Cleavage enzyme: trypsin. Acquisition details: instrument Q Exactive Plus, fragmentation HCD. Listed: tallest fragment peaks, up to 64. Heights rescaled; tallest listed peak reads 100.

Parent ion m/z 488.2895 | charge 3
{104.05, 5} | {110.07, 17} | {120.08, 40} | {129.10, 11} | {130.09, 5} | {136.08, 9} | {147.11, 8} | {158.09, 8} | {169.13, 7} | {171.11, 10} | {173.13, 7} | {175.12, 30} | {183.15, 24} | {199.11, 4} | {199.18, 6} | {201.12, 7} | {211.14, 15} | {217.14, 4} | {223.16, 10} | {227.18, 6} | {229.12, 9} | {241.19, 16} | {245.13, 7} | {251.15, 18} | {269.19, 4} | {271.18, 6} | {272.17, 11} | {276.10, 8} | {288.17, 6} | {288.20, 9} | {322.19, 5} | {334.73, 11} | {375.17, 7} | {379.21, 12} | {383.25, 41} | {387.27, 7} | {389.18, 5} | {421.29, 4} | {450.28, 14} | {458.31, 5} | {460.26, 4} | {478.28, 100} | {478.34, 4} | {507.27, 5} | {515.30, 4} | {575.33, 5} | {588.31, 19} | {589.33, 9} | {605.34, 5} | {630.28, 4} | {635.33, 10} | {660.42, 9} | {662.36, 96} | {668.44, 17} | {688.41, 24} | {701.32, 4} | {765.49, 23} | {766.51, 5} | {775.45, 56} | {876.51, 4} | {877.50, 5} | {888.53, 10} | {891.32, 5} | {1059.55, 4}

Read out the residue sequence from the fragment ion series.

Neutral mass 1461.847 Da (precursor m/z 488.2895, 3+).

y series, read from the C-terminus, starting from water plus a proton (19.018):
y1 175.12: +156.10 = R
y2 288.20: +113.08 = L/I
y3 387.27: +99.07 = V
y ion 605.34: +218.07 = a mass that would fit A + M(+15.99), or M + S
y ion 662.36: +57.02 = G
y ion 775.45: +113.09 = L/I
y ion 888.53: +113.08 = L/I
Remaining mass between the last y ion and MH+: 574.32 = residues left unassigned

The b-ion series, read from the N-terminus, with a start of 1.007 (one proton):
b2 251.15: +250.14 = a mass that would fit H + L/I
b3 322.19: +71.04 = A
b4 379.21: +57.02 = G
b5 478.28: +99.07 = V
b6 575.33: +97.05 = P
b7 688.41: +113.08 = L/I

Putting the steps together: [250.14]AGVPLLG[218.07]VLR. This is not a full sequence. Read L as L or I.

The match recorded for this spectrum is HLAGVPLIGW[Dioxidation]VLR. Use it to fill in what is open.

- HL: calculated 250.143, observed 250.14
- W[Dioxidation]: calculated 218.069, observed 218.07
The whole peptide comes to 1461.846 Da, against 1461.847 measured.

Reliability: high
Fragment ions: 110.07 immonium H, 158.09 y1-NH3, 171.11 int. IG, 175.12 y1, 183.15 int. PL-CO, 199.18 int. LI-CO, 211.14 int. PL, 223.16 a2, 227.18 int. LI, 251.15 b2, 271.18 y2-NH3, 276.10 int. GW[Dioxidation], 288.17 b6 2+, 288.20 y2, 322.19 b3, 375.17 int. GW[Dioxidation]V, 379.21 b4, 387.27 y3, 389.18 int. IGW[Dioxidation], 450.28 a5, 460.26 b5-H2O, 478.28 b5, 575.33 b6, 588.31 y4-NH3, 605.34 y4, 660.42 a7, 662.36 y5, 688.41 b7, 775.45 y6, 888.53 y7